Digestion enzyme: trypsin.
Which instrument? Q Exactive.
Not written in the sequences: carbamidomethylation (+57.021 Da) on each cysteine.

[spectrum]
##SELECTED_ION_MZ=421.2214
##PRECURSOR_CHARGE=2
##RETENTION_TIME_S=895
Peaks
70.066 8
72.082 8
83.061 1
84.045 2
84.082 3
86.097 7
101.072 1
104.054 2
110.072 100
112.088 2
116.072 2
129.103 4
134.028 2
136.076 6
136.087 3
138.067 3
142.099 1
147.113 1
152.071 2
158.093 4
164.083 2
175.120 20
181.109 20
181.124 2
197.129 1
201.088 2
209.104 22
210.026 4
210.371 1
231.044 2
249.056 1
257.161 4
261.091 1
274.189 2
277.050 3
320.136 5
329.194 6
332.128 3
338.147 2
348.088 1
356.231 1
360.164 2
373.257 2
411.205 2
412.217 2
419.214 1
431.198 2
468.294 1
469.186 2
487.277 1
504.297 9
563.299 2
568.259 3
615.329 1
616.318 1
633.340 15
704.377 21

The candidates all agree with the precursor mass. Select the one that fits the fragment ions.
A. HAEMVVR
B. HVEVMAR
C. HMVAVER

Candidate A: HAEMVVR.

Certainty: firm
Interpreted peaks:
* 175.120 = y1
* 274.189 = y2
* 373.257 = y3
* 504.297 = y4
* 633.340 = y5
* 704.377 = y6
* 209.104 = b2
* 338.147 = b3
* 469.186 = b4
* 568.259 = b5
* 158.093 = y1-NH3
* 257.161 = y2-NH3
* 356.231 = y3-NH3
* 615.329 = y5-H2O
* 616.318 = y5-NH3
* 320.136 = b3-H2O
* 181.109 = a2
* 412.217 = precursor-H2O(2+)
* 201.088 = internal AE
* 261.091 = internal EM
* 332.128 = internal AEM
* 431.198 = internal AEMV
* 72.082 = imm V
* 84.045 = imm E-H2O
* 104.054 = imm M
* 110.072 = imm H
* 112.088 = imm R-NH3